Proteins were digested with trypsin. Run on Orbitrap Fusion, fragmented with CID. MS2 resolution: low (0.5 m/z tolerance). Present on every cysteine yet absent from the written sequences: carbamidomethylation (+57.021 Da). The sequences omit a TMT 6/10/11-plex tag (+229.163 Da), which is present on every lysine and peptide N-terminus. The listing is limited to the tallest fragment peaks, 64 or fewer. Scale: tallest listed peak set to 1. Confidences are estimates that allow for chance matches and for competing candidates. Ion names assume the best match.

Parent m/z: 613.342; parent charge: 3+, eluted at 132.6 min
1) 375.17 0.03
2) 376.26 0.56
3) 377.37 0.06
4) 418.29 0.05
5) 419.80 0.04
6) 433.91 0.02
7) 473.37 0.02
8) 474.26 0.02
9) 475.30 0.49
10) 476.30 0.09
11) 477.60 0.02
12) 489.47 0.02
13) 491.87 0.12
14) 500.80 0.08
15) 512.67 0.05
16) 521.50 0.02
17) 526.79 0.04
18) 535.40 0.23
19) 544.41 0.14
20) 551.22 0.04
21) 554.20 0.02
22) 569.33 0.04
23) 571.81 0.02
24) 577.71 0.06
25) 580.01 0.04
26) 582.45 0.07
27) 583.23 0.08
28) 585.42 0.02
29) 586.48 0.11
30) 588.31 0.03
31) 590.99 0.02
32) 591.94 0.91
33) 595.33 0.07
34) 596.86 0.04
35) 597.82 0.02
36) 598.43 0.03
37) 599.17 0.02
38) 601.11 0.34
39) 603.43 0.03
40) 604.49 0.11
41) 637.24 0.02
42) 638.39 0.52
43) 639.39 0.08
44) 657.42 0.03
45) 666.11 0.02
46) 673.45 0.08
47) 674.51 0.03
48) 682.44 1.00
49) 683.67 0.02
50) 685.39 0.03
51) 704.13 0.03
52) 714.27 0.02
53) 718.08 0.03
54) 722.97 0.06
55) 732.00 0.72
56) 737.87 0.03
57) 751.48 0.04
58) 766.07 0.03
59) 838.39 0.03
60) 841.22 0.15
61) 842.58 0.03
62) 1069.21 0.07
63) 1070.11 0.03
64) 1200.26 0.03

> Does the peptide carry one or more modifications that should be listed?
No, there is none to report.

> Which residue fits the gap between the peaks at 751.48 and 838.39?
A difference of 86.91 is observed; it matches serine (S), residue mass 87.03.

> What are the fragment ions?
376.26	y1 or a2
475.30	y2
476.30	y2 isotope
491.87	b7-H2O^2
535.40	b8-H2O^2
544.41	b8^2
551.22	b3
591.94	b9-H2O^2 or y8-H2O^2
601.11	y8^2 or b9^2
638.39	y3 or b4
682.44	b10^2
718.08	y10^2
732.00	b11^2
751.48	y4
838.39	y5

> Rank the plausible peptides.
SSFSQSFSLYVK
Estimated probability: 99%